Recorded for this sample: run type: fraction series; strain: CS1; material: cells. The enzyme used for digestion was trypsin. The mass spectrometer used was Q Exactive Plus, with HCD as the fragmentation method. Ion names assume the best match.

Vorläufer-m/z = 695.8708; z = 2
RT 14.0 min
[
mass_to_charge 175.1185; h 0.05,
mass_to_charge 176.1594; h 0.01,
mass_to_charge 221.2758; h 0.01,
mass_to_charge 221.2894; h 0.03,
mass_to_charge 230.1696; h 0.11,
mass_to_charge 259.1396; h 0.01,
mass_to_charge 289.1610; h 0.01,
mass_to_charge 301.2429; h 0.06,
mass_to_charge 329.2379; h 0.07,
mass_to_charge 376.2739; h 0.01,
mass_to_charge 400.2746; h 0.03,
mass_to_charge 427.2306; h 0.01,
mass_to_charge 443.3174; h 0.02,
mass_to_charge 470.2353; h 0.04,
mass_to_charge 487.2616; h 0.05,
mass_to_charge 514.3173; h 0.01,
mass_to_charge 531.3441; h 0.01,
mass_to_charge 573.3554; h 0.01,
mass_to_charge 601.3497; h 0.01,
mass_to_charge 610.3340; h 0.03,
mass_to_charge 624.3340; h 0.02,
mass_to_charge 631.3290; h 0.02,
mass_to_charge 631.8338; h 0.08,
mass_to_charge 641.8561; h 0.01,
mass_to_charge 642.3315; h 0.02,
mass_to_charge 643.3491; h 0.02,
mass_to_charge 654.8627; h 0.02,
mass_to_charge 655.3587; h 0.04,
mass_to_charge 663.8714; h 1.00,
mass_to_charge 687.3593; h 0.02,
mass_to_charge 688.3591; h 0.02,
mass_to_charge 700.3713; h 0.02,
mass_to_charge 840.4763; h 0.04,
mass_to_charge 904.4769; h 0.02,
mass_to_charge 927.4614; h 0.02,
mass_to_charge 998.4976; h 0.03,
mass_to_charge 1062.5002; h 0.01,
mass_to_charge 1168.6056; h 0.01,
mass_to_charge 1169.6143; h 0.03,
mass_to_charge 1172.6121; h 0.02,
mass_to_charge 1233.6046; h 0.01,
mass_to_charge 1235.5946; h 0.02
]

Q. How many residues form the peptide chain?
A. Length: 12 residues.

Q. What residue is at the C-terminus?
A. Arginine [R].

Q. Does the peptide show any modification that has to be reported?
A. Reportable modification: yes; a TMT 6/10/11-plex tag on the N-terminus and oxidation on M5.

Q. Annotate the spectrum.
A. 663.8714 = p-CH4SO 2+; 230.1696 = cleaved tag; 329.2379 = b1; 301.2429 = a1; 487.2616 = y5; 175.1185 = y1; 470.2353 = y5-NH3; 840.4763 = b7-CH4SO; 998.4976 = y11-CH4SO; 400.2746 = b2; 904.4769 = b7; 643.3491 = y7; 687.3593 = p-NH3 2+; 927.4614 = y10-CH4SO; 1062.5002 = y11; 514.3173 = b3; 259.1396 = y2-NH3; 573.3554 = a4; 601.3497 = b4

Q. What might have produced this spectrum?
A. (tmt)-VANSM(ox)GVPGGTR 0.99

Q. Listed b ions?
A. b1, b2, b3, b4 and b7.

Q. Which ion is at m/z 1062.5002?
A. For m/z 1062.5002, the assignment is y11: the last 11 residues (ANSMGVPGGTR), charge 1+.

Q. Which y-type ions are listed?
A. y1, y5, y7 and y11.

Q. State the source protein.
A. Divergent polysaccharide deacetylase family protein (E8L03_06140, A0ABX6NED5), residues 372 to 383.